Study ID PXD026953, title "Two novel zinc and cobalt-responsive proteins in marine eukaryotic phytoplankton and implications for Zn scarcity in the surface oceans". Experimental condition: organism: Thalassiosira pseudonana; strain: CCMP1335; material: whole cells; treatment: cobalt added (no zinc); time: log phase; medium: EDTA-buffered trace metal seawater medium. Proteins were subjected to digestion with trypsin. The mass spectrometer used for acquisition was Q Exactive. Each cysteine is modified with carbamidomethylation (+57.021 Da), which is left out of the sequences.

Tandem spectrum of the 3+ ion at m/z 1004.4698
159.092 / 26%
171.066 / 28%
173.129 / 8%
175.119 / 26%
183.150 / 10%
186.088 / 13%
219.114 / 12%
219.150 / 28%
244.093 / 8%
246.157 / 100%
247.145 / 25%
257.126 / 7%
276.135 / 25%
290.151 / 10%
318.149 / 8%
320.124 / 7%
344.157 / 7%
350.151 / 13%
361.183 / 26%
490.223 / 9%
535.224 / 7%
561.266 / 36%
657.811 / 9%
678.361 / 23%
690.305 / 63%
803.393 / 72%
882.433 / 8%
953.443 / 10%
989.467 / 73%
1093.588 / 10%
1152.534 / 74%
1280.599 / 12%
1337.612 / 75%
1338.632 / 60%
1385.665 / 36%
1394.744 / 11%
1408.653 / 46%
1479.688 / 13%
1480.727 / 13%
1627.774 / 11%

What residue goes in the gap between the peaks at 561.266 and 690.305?
Difference 129.039, in line with glutamate (E) (residue mass 129.043).

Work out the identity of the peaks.
159.092 (immonium W); 175.119 (y1); 186.088 (QG internal); 219.114 (AF internal); 219.150 (a2); 244.093 (DGA internal); 246.157 (y2); 247.145 (b2); 257.126 (AGQ internal); 276.135 (FQ internal); 290.151 (AFA internal); 318.149 (GM[Oxidation]L internal); 320.124 (FDG internal); 344.157 (y3-NH3); 350.151 (YW internal); 361.183 (y3); 490.223 (y4); 561.266 (y5); 678.361 (b6); 690.305 (y6); 803.393 (y7); 882.433 (b8); 989.467 (y8); 1152.534 (y9); 1280.599 (y10); 1337.612 (y11); 1385.665 (b13); 1408.653 (y12); 1479.688 (y13)

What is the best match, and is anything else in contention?
FVFQGVGM[Oxidation]LFDGAFAAGQYWIEAEDAR
Assignment confidence: secure, 99%

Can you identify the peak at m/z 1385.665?
The signal at m/z 1385.665 is annotated b13: the first 13 residues (FVFQGVGMLFDGA), charge 1+.

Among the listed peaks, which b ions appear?
b2, b6, b8 and b13.